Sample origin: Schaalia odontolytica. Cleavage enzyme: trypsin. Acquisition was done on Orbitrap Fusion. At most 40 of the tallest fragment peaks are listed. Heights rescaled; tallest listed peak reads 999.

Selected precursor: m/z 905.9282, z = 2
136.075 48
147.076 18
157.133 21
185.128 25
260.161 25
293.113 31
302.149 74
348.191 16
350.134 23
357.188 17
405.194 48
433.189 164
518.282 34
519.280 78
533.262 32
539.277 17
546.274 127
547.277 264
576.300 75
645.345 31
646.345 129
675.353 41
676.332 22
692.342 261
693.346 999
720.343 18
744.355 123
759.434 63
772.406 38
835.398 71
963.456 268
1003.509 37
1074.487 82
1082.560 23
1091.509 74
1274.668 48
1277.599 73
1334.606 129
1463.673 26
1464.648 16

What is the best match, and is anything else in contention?
* AIYEGWQGAC(+57.02)VGGDSIK: 99%

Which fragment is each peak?
* 136.075 = immonium Y
* 157.133 = a2+
* 185.128 = b2+
* 348.191 = b3+
* 350.134 = int(YEG)
* 519.280 = y5+
* 576.300 = y6+
* 692.342 = a6+
* 720.343 = b6+
* 835.398 = y8+
* 963.456 = y10+
* 1074.487 = y11-NH3+
* 1091.509 = y11+
* 1277.599 = y12+
* 1334.606 = y13+
* 1463.673 = y14+
* 1464.648 = b14+

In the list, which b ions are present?
b2, b3, b6 and b14.

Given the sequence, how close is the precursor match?
Error +3.5 ppm vs. calculated m/z 905.9251.